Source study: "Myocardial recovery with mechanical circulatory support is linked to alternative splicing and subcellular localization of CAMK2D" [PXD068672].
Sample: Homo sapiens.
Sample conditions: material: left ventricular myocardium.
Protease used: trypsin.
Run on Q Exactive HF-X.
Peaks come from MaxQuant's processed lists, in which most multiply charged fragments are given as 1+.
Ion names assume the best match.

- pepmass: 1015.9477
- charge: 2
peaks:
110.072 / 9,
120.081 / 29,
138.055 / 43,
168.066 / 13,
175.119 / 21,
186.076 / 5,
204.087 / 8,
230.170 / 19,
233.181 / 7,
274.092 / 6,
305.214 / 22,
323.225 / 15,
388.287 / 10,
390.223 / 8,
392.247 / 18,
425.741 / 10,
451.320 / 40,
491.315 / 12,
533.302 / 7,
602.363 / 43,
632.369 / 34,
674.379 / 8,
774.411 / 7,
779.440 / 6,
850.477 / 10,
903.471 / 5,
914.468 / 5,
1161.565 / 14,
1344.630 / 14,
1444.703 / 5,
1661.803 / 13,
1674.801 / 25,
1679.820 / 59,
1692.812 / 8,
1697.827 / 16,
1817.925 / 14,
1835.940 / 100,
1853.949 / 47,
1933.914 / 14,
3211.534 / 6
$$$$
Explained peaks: 120.08 -> immonium F; 175.12 -> y(1); 305.21 -> tag ion; 392.25 -> b(1); 491.32 -> b(2); 602.36 -> y(5); 674.38 -> b(5)-H3PO4; 774.41 -> y(7); 903.47 -> y(8)-H2O; 1161.57 -> y(12)-H3PO4
Candidate: [+304.2071]-SVGGS[+79.9663]GGGS[+79.9663]FGDNLVTR - high
Error: -1.2 ppm
Explained intensity: 24%
Bond coverage: 5 of 16
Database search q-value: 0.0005
Protein's organism: Homo sapiens
Observed mass: 2029.881 Da